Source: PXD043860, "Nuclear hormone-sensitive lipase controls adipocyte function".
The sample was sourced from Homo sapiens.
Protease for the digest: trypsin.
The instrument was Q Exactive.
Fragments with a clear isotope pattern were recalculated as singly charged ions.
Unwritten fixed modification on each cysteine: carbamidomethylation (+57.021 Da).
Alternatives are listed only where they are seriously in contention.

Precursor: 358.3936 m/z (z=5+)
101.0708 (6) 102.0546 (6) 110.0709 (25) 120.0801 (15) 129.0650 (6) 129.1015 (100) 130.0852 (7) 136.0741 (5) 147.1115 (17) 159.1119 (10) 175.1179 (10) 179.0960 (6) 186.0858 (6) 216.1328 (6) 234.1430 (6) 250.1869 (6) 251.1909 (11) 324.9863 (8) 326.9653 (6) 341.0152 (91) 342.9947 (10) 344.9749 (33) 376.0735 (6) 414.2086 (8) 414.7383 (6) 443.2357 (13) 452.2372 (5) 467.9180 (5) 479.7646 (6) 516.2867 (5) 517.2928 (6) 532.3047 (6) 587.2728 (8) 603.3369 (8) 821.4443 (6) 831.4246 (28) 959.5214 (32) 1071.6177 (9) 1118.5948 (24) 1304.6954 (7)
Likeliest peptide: EEKPSVSKEEKPSVSK, 0.99
Elemental formula: C76H130N20O29 | Mass error: +0.2 ppm | Share of listed intensity explained: 36% | Bond coverage: 8 of 15 | Protein: Band 4.1-like protein 2 (EPB41L2, O43491) | Protein's organism: Homo sapiens | Measured neutral mass: 1786.932 Da | Order taken from the database: E1-K3, S5-V6, E9-K11, P12-V14
Peak assignments:
101.0708 (6) [?] 102.0546 (6) [a1] 110.0709 (25) [?] 120.0801 (15) [?] 129.0650 (6) [?] 129.1015 (100) [y1-H2O] 130.0852 (7) [y1-NH3] 136.0741 (5) [?] 147.1115 (17) [y1] 159.1119 (10) [?] 175.1179 (10) [?] 179.0960 (6) [?] 186.0858 (6) [?] 216.1328 (6) [y2-H2O] 234.1430 (6) [y2] 250.1869 (6) [?] 251.1909 (11) [?] 324.9863 (8) [?] 326.9653 (6) [?] 341.0152 (91) [?] 342.9947 (10) [?] 344.9749 (33) [?] 376.0735 (6) [?] 414.2086 (8) [?] 414.7383 (6) [?] 443.2357 (13) [b8 2+] 452.2372 (5) [y8 2+] 467.9180 (5) [y13 3+] 479.7646 (6) [?] 516.2867 (5) [y9 2+] 517.2928 (6) [y5] 532.3047 (6) [?] 587.2728 (8) [?] 603.3369 (8) [?] 821.4443 (6) [?] 831.4246 (28) [?] 959.5214 (32) [?] 1071.6177 (9) [?] 1118.5948 (24) [y10] 1304.6954 (7) [y12]